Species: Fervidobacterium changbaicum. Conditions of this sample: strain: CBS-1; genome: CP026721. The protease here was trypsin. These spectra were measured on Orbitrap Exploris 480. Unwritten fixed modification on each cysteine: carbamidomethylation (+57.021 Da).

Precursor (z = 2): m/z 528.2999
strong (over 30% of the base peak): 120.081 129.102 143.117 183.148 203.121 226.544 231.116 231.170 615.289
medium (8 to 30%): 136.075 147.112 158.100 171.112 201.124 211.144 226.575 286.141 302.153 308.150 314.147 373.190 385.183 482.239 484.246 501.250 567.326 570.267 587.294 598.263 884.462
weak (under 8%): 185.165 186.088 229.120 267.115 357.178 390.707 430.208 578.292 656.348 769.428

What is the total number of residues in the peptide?
Its length is 11 residues.

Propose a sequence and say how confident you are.
MVAAGANPILV
Assignment confidence: near certain, 99%

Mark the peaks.
a2 at 203.121 | b2 at 231.116 | y2 at 231.170 | b3 at 302.153 | AGAN internal at 314.147 | b4 at 373.190 | b5 at 430.208 | b6 at 501.250 | a7 at 587.294 | b7-NH3 at 598.263 | b7 at 615.289

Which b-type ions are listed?
b2, b3, b4, b5, b6 and b7.

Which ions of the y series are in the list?
y2.

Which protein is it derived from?
Chaperonin GroEL (groL, A0ABX5QTC8), residues 105 to 115.